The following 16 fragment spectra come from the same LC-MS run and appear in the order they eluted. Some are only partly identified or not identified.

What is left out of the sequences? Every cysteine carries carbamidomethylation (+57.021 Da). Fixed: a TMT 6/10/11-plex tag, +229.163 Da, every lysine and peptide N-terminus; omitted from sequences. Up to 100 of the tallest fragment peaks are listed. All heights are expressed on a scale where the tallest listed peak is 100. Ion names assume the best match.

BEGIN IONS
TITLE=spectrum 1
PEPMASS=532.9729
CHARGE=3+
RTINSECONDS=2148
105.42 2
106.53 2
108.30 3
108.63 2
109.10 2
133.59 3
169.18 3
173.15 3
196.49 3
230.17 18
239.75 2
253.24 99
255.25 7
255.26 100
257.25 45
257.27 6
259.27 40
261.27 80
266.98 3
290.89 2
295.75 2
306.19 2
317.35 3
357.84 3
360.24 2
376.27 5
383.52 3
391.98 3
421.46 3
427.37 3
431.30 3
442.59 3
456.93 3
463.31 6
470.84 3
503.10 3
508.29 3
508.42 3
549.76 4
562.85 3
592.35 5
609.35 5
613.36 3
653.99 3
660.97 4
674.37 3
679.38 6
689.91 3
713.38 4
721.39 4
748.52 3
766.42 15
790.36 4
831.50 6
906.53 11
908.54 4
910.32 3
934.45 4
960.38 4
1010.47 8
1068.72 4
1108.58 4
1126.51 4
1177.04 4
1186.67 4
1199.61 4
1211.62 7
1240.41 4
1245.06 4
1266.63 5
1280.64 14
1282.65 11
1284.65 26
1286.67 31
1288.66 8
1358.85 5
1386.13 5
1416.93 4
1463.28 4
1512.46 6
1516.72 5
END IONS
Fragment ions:
| m/z | ion |
|---|---|
| 230.17 | cleaved tag |
| 376.27 | y1+ |
| 463.31 | y2+ |
| 592.35 | y3+ |
| 679.38 | y4+ |
| 766.42 | y5+ |
| 831.50 | b3+ |
| 1010.47 | y7+ |
Peptide call: KEDSSESK (confidence 0.90)
Formula: C59[13C]12H120N13[15N]3O24 | Residues the ladder does not order: E2-D3

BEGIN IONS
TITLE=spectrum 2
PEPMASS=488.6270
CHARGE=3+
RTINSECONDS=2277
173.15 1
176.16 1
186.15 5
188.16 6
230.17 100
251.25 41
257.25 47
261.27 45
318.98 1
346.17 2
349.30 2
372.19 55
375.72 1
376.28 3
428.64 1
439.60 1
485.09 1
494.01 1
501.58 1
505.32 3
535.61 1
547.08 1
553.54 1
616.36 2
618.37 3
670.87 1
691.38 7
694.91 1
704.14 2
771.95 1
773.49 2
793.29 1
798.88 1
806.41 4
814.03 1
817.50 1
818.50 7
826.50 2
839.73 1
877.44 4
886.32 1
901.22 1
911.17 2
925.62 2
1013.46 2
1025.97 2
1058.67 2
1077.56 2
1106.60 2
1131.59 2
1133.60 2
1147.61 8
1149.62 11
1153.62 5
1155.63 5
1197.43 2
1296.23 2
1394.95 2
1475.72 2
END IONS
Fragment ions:
| m/z | ion |
|---|---|
| 230.17 | cleaved tag |
| 376.28 | y1+ |
| 505.32 | y2+ |
| 691.38 | y4+ |
| 773.49 | b3+ |
| 806.41 | y5+ |
| 877.44 | y6+ |
Peptide call: KADGEEK (confidence 0.80); else something unlisted (confidence 0.20)

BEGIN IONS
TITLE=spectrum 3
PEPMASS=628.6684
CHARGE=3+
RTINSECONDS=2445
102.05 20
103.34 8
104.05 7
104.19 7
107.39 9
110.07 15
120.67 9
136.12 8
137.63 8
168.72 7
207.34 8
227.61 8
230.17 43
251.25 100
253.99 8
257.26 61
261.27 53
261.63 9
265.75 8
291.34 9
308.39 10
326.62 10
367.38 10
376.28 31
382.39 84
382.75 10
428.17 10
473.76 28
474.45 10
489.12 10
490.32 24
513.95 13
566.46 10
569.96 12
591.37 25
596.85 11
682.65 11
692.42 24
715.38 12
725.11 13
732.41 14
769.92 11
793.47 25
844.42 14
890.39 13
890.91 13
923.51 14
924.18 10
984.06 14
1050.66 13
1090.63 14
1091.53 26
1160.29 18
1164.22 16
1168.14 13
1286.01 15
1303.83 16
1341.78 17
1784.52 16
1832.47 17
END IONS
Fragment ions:
| m/z | ion |
|---|---|
| 102.05 | immonium E |
| 230.17 | cleaved tag |
| 376.28 | y1+ |
| 490.32 | y2+ |
| 591.37 | y3+ |
| 692.42 | y4+ |
| 715.38 | b4-NH3+ |
| 732.41 | b4+ |
| 793.47 | y5+ |
| 844.42 | b5-NH3+ |
| 1091.53 | b7+ |
Peptide call: RTMNETETTTNK (confidence 0.95)
Formula: C71[13C]8H136N20[15N]2O28S | Residues the ladder does not order: R1-N4, E5-E7

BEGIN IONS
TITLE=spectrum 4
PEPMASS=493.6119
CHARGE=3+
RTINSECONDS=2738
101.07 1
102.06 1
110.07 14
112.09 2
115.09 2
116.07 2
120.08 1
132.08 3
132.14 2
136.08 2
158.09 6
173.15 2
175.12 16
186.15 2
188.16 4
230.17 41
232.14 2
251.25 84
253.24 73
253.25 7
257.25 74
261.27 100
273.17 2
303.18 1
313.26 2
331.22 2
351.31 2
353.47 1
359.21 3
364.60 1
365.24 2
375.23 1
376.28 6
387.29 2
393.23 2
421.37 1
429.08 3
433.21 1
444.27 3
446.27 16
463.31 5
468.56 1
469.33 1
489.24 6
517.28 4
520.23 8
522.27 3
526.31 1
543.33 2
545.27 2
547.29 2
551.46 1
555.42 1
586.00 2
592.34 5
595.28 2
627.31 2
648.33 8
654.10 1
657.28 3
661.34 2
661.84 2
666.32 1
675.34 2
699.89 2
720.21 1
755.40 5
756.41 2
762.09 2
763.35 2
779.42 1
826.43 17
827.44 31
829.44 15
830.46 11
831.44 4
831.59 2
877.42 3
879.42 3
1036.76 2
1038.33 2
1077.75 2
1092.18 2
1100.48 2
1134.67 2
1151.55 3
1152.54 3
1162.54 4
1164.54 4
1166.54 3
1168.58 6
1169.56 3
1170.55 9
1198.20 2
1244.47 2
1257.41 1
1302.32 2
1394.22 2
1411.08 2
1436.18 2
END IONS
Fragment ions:
| m/z | ion |
|---|---|
| 102.06 | immonium E |
| 112.09 | immonium R-NH3 |
| 158.09 | y1-NH3+ |
| 175.12 | y1+ |
| 230.17 | cleaved tag |
| 331.22 | a1+ |
| 359.21 | b1+ |
| 375.23 | y3+ |
| 446.27 | y4+ |
| 517.28 | b5++ |
| 648.33 | y6+ |
| 763.35 | y7+ |
Peptide call: EKDSDALSR (confidence 0.80); else something unlisted (confidence 0.20)

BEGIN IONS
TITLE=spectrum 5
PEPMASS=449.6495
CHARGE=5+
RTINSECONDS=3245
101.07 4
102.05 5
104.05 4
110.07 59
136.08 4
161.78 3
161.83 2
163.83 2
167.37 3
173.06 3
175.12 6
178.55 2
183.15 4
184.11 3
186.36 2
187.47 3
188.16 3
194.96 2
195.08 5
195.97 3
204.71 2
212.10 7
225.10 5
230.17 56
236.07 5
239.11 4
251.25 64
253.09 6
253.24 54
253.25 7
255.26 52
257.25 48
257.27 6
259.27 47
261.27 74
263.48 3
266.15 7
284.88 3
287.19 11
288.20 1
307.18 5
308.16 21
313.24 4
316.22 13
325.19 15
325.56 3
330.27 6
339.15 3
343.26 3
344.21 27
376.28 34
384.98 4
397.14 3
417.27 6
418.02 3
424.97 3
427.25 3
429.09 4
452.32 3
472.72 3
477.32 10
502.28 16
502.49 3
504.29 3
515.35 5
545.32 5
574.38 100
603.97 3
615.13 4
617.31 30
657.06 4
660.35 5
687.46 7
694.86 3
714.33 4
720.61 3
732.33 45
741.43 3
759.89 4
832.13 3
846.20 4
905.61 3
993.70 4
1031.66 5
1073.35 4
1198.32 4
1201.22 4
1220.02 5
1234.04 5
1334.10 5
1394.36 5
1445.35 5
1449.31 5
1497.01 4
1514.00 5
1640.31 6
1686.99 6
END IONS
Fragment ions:
| m/z | ion |
|---|---|
| 102.05 | immonium E |
| 110.07 | immonium H |
| 230.17 | cleaved tag |
| 287.19 | b1+ |
| 316.22 | a2+ |
| 344.21 | b2+ |
| 376.28 | y1+ |
| 417.27 | a3+ |
| 427.25 | b3-H2O+ |
| 502.28 | b4+ |
| 515.35 | y2-NH3+ |
| 617.31 | b5+ |
| 714.33 | b6-H2O+ |
| 732.33 | b6+ |
Peptide call: GGTGDDHEEDKLRK (confidence 0.85); else something unlisted (confidence 0.15)
Formula: C86[13C]12H161N24[15N]3O32 | Residues the ladder does not order: T3-G4, H7-R13

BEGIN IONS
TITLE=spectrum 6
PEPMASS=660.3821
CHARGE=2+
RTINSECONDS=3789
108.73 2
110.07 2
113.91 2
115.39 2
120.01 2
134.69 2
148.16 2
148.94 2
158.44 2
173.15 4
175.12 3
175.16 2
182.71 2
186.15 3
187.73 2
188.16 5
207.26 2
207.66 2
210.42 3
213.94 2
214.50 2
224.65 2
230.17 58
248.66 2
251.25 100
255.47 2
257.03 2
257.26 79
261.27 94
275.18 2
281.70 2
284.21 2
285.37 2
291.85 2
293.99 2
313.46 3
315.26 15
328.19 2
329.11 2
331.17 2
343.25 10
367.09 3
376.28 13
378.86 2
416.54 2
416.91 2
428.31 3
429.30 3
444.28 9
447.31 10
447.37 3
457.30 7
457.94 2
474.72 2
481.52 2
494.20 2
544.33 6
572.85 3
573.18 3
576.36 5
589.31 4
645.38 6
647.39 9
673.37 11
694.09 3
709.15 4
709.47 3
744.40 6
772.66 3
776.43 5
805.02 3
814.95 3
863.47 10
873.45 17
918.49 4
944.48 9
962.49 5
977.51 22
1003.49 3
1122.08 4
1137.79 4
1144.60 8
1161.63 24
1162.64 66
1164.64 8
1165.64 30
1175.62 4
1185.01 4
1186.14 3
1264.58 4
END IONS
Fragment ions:
| m/z | ion |
|---|---|
| 230.17 | cleaved tag |
| 315.26 | a1+ |
| 343.25 | b1+ |
| 376.28 | y1+ |
| 429.30 | y2-H2O+ |
| 447.31 | y2+ |
| 544.33 | b3+ |
| 576.36 | y3+ |
| 744.40 | b5+ |
| 776.43 | y5+ |
| 873.45 | b6+ |
| 944.48 | b7+ |
| 977.51 | y7+ |
Peptide call: ISNAEEAK (confidence 0.25); else INSAEEAK (confidence 0.05); else ISNEAEAK (confidence 0.05); else something unlisted (confidence 0.65)
The order of two neighbouring residues is in doubt.

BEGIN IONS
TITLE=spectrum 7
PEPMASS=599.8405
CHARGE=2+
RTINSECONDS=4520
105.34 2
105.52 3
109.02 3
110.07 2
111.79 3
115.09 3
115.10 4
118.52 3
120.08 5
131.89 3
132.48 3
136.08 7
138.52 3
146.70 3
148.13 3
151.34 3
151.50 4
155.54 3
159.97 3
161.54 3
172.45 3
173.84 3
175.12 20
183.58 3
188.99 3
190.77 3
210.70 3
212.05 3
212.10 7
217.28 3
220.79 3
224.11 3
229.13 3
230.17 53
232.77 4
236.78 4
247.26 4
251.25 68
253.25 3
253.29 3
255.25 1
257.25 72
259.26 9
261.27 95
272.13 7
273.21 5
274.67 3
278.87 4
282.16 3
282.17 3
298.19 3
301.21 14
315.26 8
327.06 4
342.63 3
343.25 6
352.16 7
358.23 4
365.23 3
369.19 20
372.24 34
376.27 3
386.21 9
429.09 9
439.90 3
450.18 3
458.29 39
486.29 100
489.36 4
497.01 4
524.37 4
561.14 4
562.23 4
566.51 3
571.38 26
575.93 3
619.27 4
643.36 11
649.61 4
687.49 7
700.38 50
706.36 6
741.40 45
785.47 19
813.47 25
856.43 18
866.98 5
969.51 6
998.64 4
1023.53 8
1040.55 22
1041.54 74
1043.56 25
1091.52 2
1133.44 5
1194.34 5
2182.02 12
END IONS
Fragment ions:
| m/z | ion |
|---|---|
| 175.12 | y1+ |
| 230.17 | cleaved tag |
| 272.13 | y2-NH3+ |
| 315.26 | a1+ |
| 343.25 | b1+ |
| 369.19 | y3-NH3+ |
| 386.21 | y3+ |
| 643.36 | b4+ |
| 700.38 | b5+ |
| 741.40 | y7+ |
| 785.47 | a6+ |
| 813.47 | b6+ |
| 856.43 | y8+ |
Peptide call: IDGQGLPNR (confidence 0.80); else something unlisted (confidence 0.20)

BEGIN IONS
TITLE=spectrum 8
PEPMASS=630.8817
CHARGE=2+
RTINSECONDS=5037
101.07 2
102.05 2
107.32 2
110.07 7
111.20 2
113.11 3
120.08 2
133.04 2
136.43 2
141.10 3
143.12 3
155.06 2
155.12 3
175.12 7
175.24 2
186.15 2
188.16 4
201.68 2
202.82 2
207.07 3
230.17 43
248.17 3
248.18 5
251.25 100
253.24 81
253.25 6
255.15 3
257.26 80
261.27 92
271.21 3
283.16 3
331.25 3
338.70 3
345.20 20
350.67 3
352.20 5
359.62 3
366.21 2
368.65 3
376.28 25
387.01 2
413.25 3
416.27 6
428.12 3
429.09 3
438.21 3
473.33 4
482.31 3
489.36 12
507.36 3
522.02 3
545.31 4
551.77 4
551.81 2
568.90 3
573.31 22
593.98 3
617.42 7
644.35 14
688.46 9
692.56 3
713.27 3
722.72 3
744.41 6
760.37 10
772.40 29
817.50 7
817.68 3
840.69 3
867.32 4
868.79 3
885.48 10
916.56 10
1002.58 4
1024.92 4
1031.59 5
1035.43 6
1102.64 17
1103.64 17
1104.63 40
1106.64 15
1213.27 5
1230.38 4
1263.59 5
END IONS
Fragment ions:
| m/z | ion |
|---|---|
| 101.07 | immonium Q |
| 102.05 | immonium E |
| 230.17 | cleaved tag |
| 345.20 | b1+ |
| 376.28 | y1+ |
| 416.27 | a2+ |
| 489.36 | y2+ |
| 545.31 | a3+ |
| 573.31 | b3+ |
| 617.42 | y3+ |
| 644.35 | b4+ |
| 688.46 | y4+ |
| 744.41 | a5+ |
| 772.40 | b5+ |
| 817.50 | y5+ |
| 885.48 | b6+ |
| 916.56 | y6+ |
Peptide call: DVEAQIK (confidence 0.85); else something unlisted (confidence 0.15)
Formula: C50[13C]8H99N11[15N]2O17 | Residues the ladder does not order: none

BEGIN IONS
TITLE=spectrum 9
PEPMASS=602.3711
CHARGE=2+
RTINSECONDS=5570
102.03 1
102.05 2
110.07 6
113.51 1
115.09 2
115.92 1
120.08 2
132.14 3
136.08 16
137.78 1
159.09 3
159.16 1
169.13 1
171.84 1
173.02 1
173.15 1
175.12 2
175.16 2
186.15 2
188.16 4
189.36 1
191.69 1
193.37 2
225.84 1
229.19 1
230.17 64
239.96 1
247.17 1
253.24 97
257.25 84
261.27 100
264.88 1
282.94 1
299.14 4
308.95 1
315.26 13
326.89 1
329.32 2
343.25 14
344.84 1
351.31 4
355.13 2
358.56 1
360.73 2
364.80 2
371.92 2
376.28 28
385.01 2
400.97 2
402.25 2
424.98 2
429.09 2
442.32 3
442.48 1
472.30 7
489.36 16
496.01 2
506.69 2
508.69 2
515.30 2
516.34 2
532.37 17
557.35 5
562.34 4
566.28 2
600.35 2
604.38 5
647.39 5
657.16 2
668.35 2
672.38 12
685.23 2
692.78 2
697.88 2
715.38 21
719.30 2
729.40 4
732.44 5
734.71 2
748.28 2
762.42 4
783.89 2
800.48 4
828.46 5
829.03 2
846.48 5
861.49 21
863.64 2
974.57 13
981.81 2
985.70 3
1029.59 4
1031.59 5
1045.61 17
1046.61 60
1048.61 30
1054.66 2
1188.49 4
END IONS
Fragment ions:
| m/z | ion |
|---|---|
| 230.17 | cleaved tag |
| 315.26 | a1+ |
| 343.25 | b1+ |
| 376.28 | y1+ |
| 442.32 | b2+ |
| 532.37 | y3+ |
| 557.35 | b3+ |
| 647.39 | y4+ |
| 672.38 | b4+ |
| 729.40 | b5+ |
| 762.42 | y5+ |
| 800.48 | a6+ |
| 828.46 | b6+ |
| 861.49 | y6+ |
Peptide call: LVDDGVK (confidence 0.75); else something unlisted (confidence 0.25)

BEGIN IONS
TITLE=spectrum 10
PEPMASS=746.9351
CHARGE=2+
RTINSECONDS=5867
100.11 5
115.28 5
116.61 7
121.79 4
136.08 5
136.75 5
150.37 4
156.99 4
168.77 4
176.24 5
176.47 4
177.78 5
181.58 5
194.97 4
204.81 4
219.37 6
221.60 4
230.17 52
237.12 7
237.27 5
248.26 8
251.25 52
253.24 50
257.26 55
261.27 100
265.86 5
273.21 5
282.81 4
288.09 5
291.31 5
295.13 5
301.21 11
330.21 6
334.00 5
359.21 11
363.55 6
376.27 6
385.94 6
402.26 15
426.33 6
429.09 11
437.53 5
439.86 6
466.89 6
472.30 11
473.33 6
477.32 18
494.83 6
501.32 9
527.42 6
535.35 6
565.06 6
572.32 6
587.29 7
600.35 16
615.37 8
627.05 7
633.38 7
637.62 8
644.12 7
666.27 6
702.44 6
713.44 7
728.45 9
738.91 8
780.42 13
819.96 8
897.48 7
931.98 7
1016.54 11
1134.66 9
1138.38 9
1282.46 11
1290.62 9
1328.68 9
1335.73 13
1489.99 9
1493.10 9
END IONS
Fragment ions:
| m/z | ion |
|---|---|
| 230.17 | cleaved tag |
| 359.21 | b1+ |
| 376.27 | y1+ |
| 472.30 | b2+ |
| 477.32 | y2+ |
| 600.35 | b3+ |
| 713.44 | b4+ |
| 780.42 | y5+ |
| 1016.54 | b7+ |
| 1134.66 | y8+ |
Peptide call: ELQITSDTK (confidence 0.70); else something unlisted (confidence 0.30)

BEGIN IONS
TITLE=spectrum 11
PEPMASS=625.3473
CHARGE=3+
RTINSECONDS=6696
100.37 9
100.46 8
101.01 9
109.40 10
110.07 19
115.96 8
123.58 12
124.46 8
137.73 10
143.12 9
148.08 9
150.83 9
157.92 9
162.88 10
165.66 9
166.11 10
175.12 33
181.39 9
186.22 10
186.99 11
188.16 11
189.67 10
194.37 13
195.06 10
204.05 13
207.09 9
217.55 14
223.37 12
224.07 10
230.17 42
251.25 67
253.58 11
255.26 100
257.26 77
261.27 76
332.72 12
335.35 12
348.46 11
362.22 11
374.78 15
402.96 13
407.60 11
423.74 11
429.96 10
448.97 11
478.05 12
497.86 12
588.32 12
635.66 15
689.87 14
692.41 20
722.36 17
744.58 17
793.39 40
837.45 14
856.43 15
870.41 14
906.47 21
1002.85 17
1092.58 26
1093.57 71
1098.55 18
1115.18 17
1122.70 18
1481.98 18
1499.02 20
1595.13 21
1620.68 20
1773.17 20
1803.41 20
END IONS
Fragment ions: nothing assigned
Peptide call: no confident match

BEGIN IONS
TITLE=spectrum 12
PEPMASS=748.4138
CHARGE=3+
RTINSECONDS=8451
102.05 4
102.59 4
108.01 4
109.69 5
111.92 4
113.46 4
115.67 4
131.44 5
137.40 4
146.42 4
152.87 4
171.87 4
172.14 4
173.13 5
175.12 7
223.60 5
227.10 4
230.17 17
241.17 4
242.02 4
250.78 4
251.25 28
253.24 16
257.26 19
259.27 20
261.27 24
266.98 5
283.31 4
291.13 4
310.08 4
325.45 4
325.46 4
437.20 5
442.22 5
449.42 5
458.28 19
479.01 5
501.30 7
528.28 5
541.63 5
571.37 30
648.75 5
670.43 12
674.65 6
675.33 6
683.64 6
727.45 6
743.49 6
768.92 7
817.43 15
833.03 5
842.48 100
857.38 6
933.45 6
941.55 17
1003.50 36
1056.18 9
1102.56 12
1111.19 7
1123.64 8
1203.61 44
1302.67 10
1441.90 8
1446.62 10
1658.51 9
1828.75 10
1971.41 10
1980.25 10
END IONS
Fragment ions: nothing assigned
Peptide call: unknown

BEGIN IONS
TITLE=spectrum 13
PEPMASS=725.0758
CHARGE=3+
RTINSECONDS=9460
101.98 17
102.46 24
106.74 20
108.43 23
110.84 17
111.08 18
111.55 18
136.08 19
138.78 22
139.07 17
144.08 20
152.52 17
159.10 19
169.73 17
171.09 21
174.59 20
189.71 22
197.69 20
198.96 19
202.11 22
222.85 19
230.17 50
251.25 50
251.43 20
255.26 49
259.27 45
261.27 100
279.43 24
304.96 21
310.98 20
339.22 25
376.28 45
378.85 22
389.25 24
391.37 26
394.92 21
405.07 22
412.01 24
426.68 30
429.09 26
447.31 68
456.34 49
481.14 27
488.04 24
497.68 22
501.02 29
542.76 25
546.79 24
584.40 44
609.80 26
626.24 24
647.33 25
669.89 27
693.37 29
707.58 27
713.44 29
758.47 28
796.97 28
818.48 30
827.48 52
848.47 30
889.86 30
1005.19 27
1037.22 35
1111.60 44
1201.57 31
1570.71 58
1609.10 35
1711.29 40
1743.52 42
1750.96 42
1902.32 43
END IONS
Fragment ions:
| m/z | ion |
|---|---|
| 230.17 | cleaved tag |
| 376.28 | y1+ |
| 447.31 | y2+ |
| 456.34 | b2+ |
| 584.40 | b3+ |
| 713.44 | b4+ |
| 818.48 | y5+ |
| 827.48 | b5+ |
Peptide call: LLQENVDSLNEEIAK (confidence 0.85); else something unlisted (confidence 0.15)
Formula: C89[13C]8H163N21[15N]2O32 | Residues the ladder does not order: L1-L2, V6-N10, E11-I13

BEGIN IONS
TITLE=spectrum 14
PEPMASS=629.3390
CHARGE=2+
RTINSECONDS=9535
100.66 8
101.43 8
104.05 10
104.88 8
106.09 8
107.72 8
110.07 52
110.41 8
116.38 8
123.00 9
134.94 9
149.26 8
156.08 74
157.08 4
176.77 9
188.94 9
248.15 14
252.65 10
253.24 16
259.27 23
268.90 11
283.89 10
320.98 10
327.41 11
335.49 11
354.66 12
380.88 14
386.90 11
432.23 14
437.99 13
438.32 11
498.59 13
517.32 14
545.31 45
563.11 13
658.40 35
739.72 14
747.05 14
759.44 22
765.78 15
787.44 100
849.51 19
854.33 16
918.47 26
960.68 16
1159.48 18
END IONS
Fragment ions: nothing assigned
Peptide call: none found

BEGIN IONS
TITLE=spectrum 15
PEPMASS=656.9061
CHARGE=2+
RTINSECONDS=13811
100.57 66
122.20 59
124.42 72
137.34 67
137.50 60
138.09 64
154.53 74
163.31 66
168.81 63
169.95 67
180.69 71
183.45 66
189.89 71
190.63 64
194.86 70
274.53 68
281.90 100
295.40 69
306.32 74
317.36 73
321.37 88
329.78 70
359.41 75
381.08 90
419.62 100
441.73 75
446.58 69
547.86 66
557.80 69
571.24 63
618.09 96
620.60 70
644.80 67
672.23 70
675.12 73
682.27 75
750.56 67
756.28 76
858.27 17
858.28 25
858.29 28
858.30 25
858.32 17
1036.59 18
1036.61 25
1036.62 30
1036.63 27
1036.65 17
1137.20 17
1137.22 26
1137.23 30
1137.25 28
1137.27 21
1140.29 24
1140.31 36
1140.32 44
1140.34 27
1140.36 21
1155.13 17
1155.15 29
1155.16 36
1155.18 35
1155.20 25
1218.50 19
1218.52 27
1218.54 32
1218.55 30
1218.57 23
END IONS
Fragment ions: nothing assigned
Peptide call: unassigned

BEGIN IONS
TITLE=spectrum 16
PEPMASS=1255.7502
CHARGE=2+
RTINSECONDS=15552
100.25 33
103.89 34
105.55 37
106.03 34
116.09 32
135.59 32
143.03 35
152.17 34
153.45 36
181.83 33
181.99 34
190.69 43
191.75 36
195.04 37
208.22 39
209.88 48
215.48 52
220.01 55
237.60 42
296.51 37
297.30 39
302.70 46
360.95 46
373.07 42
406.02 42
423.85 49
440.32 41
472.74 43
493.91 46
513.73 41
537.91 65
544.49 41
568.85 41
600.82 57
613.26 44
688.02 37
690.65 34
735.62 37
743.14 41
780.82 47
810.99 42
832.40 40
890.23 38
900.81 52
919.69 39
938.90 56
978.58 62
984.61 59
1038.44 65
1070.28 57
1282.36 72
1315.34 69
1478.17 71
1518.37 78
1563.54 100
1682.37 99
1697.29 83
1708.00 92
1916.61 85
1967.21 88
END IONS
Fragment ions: nothing assigned
Peptide call: none found

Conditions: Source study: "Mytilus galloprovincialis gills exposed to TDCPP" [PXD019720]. Taxonomy: Mytilus galloprovincialis. Proteins were proteolysed with trypsin. These spectra were measured on LTQ Orbitrap Elite.